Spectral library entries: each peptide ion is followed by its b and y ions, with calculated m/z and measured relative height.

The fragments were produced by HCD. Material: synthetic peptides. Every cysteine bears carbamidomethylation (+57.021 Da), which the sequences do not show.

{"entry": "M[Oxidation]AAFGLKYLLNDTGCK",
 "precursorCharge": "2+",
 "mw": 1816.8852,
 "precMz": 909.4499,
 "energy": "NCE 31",
 "peaks": [[1528.78, 24, "y13+"], [1381.71, 58, "y12+"], [1353.69, 13, "b12+"], [1324.69, 15, "y11+"], [1211.61, 66, "y10+"], [1083.51, 96, "y9+"], [1011.53, 18, "b9+"], [920.45, 44, "y8+"], [898.45, 19, "b8+"], [835.93, 16, "y15++"], [807.37, 48, "y7+"], [800.41, 45, "y14++"], [764.90, 23, "y13++"], [735.39, 9, "b7+"], [694.28, 54, "y6+"], [691.36, 10, "y12++"], [607.29, 18, "b6+"], [606.31, 14, "y10++"], [580.24, 12, "y5+"], [494.21, 11, "b5+"], [465.21, 100, "y4+"], [437.19, 11, "b4+"], [364.16, 43, "y3+"], [307.14, 26, "y2+"], [290.12, 74, "b3+"], [219.08, 67, "b2+"], [147.11, 17, "y1+"]]}

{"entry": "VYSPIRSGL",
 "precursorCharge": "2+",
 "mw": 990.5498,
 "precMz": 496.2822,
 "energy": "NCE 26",
 "peaks": [[892.49, 11, "y8+"], [860.46, 1, "b8+"], [803.44, 1, "b7+"], [729.43, 100, "y7+"], [716.41, 1, "b6+"], [642.39, 48, "y6+"], [560.31, 1, "b5+"], [545.34, 6, "y5+"], [446.75, 2, "y8++"], [432.26, 3, "y4+"], [430.73, 1, "b8++"], [365.22, 22, "y7++"], [350.17, 16, "b3+"], [321.70, 23, "y6++"], [276.16, 1, "y3+"], [273.17, 1, "y5++"], [263.14, 45, "b2+"], [189.12, 1, "y2+"], [132.10, 1, "y1+"]]}

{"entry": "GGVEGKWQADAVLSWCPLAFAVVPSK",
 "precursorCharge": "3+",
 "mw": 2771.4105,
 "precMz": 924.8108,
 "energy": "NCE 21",
 "peaks": [[1744.81, 2, "b16+"], [1584.78, 2, "b15+"], [1574.84, 4, "y14+"], [1461.76, 15, "y13+"], [1398.70, 6, "b14+"], [1374.72, 12, "y12+"], [1313.66, 2, "b25++"], [1311.67, 10, "b13+"], [1221.62, 9, "b23++"], [1198.59, 13, "b12+"], [1188.64, 32, "y11+"], [1172.08, 6, "b22++"], [1122.55, 3, "b21++"], [1099.52, 8, "b11+"], [1087.03, 1, "b20++"], [1028.61, 58, "y10+"], [1013.50, 3, "b19++"], [977.98, 1, "b18++"], [966.01, 1, "y18++"], [931.56, 2, "y9+"], [921.44, 1, "b17++"], [913.45, 3, "b9+"], [872.91, 16, "b16++"], [842.42, 3, "b8+"], [818.48, 5, "y8+"], [792.89, 4, "b15++"], [787.92, 6, "y14++"], [747.44, 9, "y7+"], [731.38, 5, "y13++"], [714.36, 2, "b7+"], [699.85, 16, "b14++"], [687.87, 9, "y12++"], [656.34, 15, "b13++"], [600.37, 5, "y6+"], [599.80, 31, "b12++"], [594.83, 22, "y11++"], [550.26, 27, "b11++"], [529.33, 3, "y5+"], [528.28, 4, "b6+"], [514.81, 13, "y10++"], [514.74, 3, "b10++"], [457.23, 1, "b9++"], [430.27, 33, "y4+"], [400.18, 1, "b5+"], [343.16, 3, "b4+"], [331.20, 100, "y3+"], [234.14, 3, "y2+"], [214.12, 2, "b3+"], [147.11, 2, "y1+"]]}

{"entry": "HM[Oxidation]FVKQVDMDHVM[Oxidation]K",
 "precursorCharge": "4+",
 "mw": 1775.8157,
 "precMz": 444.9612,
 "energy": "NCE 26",
 "peaks": [[891.37, 24, "y7+"], [776.34, 10, "y6+"], [692.81, 18, "b11++"], [659.33, 39, "b5+"], [645.30, 23, "y5+"], [624.28, 54, "b10++"], [623.80, 26, "y10++"], [559.75, 35, "y9++"], [547.26, 27, "y13+++"], [544.24, 29, "b13+++"], [531.24, 100, "b4+"], [530.28, 36, "y4+"], [501.25, 69, "b8++"], [498.25, 7, "y12+++"], [495.72, 65, "y8++"], [462.21, 19, "b11+++"], [446.19, 62, "y7++"], [443.73, 10, "b7++"], [432.17, 48, "b3+"], [416.20, 18, "y10+++"], [394.20, 30, "b6++"], [393.22, 48, "y3+"], [388.68, 55, "y6++"], [323.15, 7, "y5++"], [294.15, 33, "y2+"], [285.10, 45, "b2+"], [265.64, 63, "y4++"], [147.11, 42, "y1+"]]}

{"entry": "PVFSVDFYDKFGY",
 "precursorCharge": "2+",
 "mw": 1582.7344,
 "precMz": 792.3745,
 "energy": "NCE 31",
 "peaks": [[1486.69, 1, "y12+"], [1402.67, 1, "b12+"], [1387.62, 8, "y11+"], [1345.65, 1, "b11+"], [1240.55, 5, "y10+"], [1198.58, 1, "b10+"], [1153.52, 3, "y9+"], [1070.48, 2, "b9+"], [1054.45, 8, "y8+"], [955.46, 1, "b8+"], [939.42, 5, "y7+"], [792.36, 9, "y6+"], [701.84, 1, "b12++"], [694.31, 1, "y11++"], [673.33, 1, "b11++"], [645.32, 6, "b6+"], [629.29, 10, "y5+"], [577.26, 1, "y9++"], [530.30, 2, "b5+"], [514.27, 14, "y4+"], [470.22, 1, "y7++"], [431.23, 15, "b4+"], [386.17, 5, "y3+"], [344.20, 27, "b3+"], [239.10, 9, "y2+"], [197.13, 100, "b2+"], [182.08, 9, "y1+"]]}

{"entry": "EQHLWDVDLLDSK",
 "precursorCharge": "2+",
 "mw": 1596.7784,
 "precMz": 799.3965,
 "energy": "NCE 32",
 "peaks": [[1364.65, 4, "b11+"], [1340.68, 10, "y11+"], [1203.63, 36, "y10+"], [1136.54, 10, "b9+"], [1090.54, 92, "y9+"], [1023.45, 19, "b8+"], [908.43, 6, "b7+"], [904.46, 37, "y8+"], [809.36, 12, "b6+"], [789.44, 26, "y7+"], [694.33, 11, "b5+"], [690.37, 20, "y6+"], [670.85, 38, "y11++"], [575.34, 36, "y5+"], [512.23, 4, "b8++"], [508.25, 35, "b4+"], [462.26, 38, "y4+"], [395.17, 100, "b3+"], [349.17, 53, "y3+"], [258.11, 8, "b2+"], [234.14, 77, "y2+"], [147.11, 19, "y1+"]]}

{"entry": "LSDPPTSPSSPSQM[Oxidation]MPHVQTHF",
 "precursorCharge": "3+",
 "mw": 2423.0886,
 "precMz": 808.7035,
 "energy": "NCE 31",
 "peaks": [[1542.68, 4, "y13+"], [1455.65, 17, "y12+"], [1358.60, 6, "y11+"], [1143.51, 16, "y9+"], [1054.98, 22, "y19++"], [1006.45, 39, "y18++"], [996.47, 5, "y8+"], [969.45, 4, "b10+"], [957.93, 6, "y17++"], [907.40, 27, "y16++"], [882.42, 7, "b9+"], [865.43, 100, "y7+"], [863.89, 78, "y15++"], [815.36, 7, "y14++"], [771.85, 19, "y13++"], [768.38, 15, "y6+"], [728.33, 44, "y12++"], [698.34, 61, "b7+"], [679.80, 5, "y11++"], [636.29, 8, "y10++"], [631.32, 27, "y5+"], [611.30, 10, "b6+"], [572.26, 6, "y9++"], [532.25, 30, "y4+"], [510.26, 5, "b5+"], [433.22, 27, "y7++"], [413.20, 14, "b4+"], [404.19, 20, "y3+"], [384.69, 6, "y6++"], [316.15, 23, "b3+"], [303.15, 39, "y2+"], [201.12, 12, "b2+"], [166.09, 6, "y1+"]]}

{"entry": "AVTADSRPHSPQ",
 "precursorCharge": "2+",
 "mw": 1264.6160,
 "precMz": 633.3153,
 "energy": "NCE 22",
 "peaks": [[1095.52, 29, "y10+"], [1022.50, 91, "b10+"], [994.47, 11, "y9+"], [935.47, 35, "b9+"], [923.43, 20, "y8+"], [808.41, 24, "y7+"], [721.37, 5, "y6+"], [701.36, 23, "b7+"], [597.80, 4, "y11++"], [565.27, 22, "y5+"], [560.28, 9, "b11++"], [548.26, 87, "y10++"], [511.75, 9, "b10++"], [497.74, 12, "y9++"], [468.24, 3, "b9++"], [458.22, 10, "b5+"], [404.71, 6, "y7++"], [331.16, 33, "y3+"], [272.16, 9, "b3+"], [244.13, 100, "y2+"], [171.11, 16, "b2+"], [147.08, 2, "y1+"]]}

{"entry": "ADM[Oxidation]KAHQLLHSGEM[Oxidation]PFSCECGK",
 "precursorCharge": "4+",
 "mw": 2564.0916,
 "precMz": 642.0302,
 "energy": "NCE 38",
 "peaks": [[1024.52, 6, "b9+"], [984.39, 25, "y8+"], [911.44, 4, "b8+"], [887.34, 19, "y7+"], [791.36, 21, "b14++"], [740.27, 100, "y6+"], [717.84, 38, "b13++"], [670.30, 6, "b6+"], [653.24, 26, "y5+"], [624.81, 10, "b11++"], [581.30, 14, "b10++"], [533.24, 5, "b5+"], [527.91, 25, "b14+++"], [493.21, 26, "y4+"], [492.70, 6, "y8++"], [478.90, 22, "b13+++"], [435.88, 6, "b12+++"], [416.88, 5, "b11+++"], [399.68, 7, "b7++"], [364.16, 51, "y3+"], [334.11, 8, "b3+"], [327.12, 4, "y5++"], [204.13, 17, "y2+"], [187.07, 13, "b2+"], [147.11, 14, "y1+"]]}

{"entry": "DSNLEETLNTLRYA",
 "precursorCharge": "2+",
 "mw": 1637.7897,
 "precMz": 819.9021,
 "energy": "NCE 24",
 "peaks": [[1386.69, 13, "b12+"], [1322.70, 10, "y11+"], [1230.58, 4, "b11+"], [1209.61, 74, "y10+"], [1117.50, 10, "b10+"], [1080.57, 84, "y9+"], [1016.45, 6, "b9+"], [951.53, 67, "y8+"], [902.41, 16, "b8+"], [850.48, 51, "y7+"], [789.33, 21, "b7+"], [775.38, 13, "b13++"], [762.39, 2, "y13++"], [737.39, 97, "y6+"], [718.87, 7, "y12++"], [693.85, 76, "b12++"], [688.28, 28, "b6+"], [661.85, 5, "y11++"], [623.35, 47, "y5+"], [559.24, 50, "b5+"], [522.30, 41, "y4+"], [430.19, 82, "b4+"], [409.22, 100, "y3+"], [317.11, 83, "b3+"], [253.12, 59, "y2+"], [203.07, 7, "b2+"]]}